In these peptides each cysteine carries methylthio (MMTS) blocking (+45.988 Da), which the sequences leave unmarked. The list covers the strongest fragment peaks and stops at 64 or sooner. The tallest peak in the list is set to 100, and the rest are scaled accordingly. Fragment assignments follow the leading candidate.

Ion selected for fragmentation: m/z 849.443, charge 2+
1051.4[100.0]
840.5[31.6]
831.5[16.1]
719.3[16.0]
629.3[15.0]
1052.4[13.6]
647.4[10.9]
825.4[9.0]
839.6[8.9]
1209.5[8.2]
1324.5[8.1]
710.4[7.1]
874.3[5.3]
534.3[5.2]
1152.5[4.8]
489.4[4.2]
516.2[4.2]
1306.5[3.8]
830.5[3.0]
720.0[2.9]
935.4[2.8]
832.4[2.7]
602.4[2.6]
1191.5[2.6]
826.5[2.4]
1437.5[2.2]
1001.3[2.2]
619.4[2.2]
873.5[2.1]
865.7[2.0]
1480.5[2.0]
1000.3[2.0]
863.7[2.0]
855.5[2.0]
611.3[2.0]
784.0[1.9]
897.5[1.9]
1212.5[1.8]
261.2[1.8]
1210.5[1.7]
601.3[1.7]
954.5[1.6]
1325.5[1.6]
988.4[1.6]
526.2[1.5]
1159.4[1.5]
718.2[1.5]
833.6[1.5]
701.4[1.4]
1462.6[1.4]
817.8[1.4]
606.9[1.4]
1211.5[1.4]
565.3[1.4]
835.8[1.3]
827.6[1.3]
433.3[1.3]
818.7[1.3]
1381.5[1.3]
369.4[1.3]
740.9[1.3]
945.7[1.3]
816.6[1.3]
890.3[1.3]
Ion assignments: 825.4 = y(7), 1051.4 = y(9) +PE, 1152.5 = y(10) +T, 1209.5 = y(11) +G, 1324.5 = y(12) +D, 1437.5 = y(13) +I, 719.3 = y(13)^2+, 489.4 = b(4), 647.4 = b(6) +GT, 873.5 = b(8) +PE, 1480.5 = b(13), 1191.5 = y(11)-H2O, 1306.5 = y(12)-H2O, 629.3 = b(6)-H2O, 619.4 = a(6), 840.5 = precursor-H2O^2+, 826.5 = y(7) iso1, 1052.4 = y(9) iso1, 1210.5 = y(11) iso1, 1325.5 = y(12) iso1
Assignment: LFIDGTPEPYTFVAK
Reliability: 99%
PTMs: none
Molecular formula: C82H120N16O23
Theoretical neutral mass: 1696.8712 Da
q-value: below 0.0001
Organism: Bemisia tabaci
Observed mass: 1696.871 Da
Order taken from the database: L1-F2, P7-E8, P9-V13, A14-K15

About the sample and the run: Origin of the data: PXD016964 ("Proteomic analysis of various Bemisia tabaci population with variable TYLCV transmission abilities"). The specimen is from Bemisia tabaci. Sample details: material: whole adult insects; medium: cotton seedlings. The proteins had been digested by trypsin. The peptides were measured on LTQ Orbitrap Velos. Low-resolution MS/MS; allow 0.5 m/z on fragment masses.